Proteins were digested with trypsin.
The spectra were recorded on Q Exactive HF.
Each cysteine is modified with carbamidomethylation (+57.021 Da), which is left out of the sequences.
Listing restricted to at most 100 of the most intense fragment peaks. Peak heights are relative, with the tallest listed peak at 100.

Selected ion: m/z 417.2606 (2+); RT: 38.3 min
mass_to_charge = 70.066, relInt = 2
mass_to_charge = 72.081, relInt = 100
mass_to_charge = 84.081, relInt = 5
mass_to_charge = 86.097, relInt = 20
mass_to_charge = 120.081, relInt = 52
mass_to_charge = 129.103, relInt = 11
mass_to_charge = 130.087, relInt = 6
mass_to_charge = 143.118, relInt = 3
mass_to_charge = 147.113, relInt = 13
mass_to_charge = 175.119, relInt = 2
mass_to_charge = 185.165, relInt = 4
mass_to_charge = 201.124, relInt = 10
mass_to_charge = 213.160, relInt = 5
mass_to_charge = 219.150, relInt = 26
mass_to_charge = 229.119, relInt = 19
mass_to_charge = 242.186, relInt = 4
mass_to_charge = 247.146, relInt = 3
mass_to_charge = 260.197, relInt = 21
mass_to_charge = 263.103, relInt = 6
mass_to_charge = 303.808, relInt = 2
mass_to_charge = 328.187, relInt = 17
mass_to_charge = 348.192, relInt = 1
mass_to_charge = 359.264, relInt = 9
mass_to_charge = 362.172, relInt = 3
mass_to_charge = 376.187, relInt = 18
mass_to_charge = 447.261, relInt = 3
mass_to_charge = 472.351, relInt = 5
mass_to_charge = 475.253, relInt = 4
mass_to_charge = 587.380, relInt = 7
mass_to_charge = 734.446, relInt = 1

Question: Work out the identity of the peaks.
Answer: y1 +K = 147.113, y2 +L = 260.197, y3 +V = 359.264, y4 +I = 472.351, y5 +D = 587.380, y6 +F = 734.446, b2 +VF = 247.146, b3 +D = 362.172, b4 +I = 475.253, y1-H2O = 129.103, y1-NH3 = 130.087, y2-H2O = 242.186, a2 = 219.150, a4 = 447.261, internal IV-CO = 185.165, internal DI-CO = 201.124, internal IV = 213.160, internal DI = 229.119, internal FD = 263.103, internal DIV = 328.187, internal FDI = 376.187, Imm-V = 72.081, Imm-K-NH3 = 84.081, Imm-L/I = 86.097, Imm-F = 120.081

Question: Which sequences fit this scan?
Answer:
* VFDIVLK, probability 99%

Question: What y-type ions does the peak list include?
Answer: y1, y2, y3, y4, y5 and y6.

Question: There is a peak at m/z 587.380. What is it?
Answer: The signal at m/z 587.380 is annotated y5: the last 5 residues (DIVLK), charge 1+.

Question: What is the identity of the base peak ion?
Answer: The annotation at m/z 72.081 is Imm-V, which stands for the immonium ion of valine.

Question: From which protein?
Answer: Pyrin and HIN domain-containing protein 1-like (Ifi214, Q504N7), residues 271 to 277; the same sequence is also encoded elsewhere (other genes: 1).